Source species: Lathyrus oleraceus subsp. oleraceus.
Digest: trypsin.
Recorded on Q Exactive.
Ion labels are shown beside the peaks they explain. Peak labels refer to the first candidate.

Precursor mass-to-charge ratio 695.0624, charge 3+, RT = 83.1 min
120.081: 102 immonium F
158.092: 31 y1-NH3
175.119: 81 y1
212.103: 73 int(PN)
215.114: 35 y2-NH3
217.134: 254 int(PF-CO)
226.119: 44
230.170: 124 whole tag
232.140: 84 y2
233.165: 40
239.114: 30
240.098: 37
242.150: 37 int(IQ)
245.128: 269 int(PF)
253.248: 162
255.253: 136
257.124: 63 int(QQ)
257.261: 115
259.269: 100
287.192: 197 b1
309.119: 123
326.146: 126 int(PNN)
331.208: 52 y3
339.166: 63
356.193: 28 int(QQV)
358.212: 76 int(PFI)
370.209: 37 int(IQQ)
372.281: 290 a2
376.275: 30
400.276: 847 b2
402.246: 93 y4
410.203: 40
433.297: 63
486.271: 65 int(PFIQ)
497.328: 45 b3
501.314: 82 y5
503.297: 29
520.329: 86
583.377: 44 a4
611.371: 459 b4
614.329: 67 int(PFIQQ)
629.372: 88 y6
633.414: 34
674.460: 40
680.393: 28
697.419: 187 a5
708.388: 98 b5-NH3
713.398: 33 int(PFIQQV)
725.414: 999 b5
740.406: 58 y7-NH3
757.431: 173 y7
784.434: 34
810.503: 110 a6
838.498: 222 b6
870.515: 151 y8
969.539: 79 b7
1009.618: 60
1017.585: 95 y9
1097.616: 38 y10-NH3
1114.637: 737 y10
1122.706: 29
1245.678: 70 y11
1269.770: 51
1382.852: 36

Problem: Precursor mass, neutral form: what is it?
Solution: The expression (m/z − 1.00728) × 3 evaluates to 2082.165 Da.

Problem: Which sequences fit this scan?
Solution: (+229.16)-GIPNNLMPFIQQVAVGR
Probability correct: 0.99

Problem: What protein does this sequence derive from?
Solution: UDP-glucose 4-epimerase (KIW84_025439, A0A9D5BDK5, Pisum sativum), residues 240 to 256.

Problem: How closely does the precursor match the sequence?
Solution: The calculated value is m/z 695.0610, and the resulting error is +2.0 ppm.